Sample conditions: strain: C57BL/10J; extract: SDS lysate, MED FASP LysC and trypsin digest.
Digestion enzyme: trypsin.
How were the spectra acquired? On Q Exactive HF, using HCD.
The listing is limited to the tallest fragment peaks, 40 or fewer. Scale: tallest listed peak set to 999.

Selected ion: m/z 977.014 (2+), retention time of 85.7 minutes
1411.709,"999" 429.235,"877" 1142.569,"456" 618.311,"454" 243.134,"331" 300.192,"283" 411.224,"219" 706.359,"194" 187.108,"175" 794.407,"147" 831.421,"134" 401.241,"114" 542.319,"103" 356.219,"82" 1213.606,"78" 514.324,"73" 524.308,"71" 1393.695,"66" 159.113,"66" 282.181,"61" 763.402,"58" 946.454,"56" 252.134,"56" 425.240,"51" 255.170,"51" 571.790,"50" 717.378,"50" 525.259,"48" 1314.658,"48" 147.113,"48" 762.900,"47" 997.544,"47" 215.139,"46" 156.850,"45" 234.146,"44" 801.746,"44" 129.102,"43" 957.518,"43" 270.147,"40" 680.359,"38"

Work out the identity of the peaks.
y1+ (147.113), y2+ (234.146), y6+ (618.311), y7+ (717.378), y8+ (831.421), y9+ (946.454), y11+ (1142.569), y11++ (571.790), y12+ (1213.606), y13+ (1314.658), y14+ (1411.709), y14++ (706.359), y15++ (762.900), b2+ (187.108), b3+ (300.192), b4+ (429.235), b5+ (542.319), y1-H2O+ (129.102), y14-H2O+ (1393.695), b3-H2O+ (282.181), b4-H2O+ (411.224), b5-H2O+ (524.308), a2+ (159.113), a4+ (401.241), a5+ (514.324), internal-IE-CO (215.139), internal-IE (243.134), internal-PTA-H2O (252.134), internal-PTA (270.147), internal-IEI (356.219), y15++ 13C (763.402)

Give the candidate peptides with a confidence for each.
SVIEIPTAPVDNVPSAESK
Assignment confidence: 99%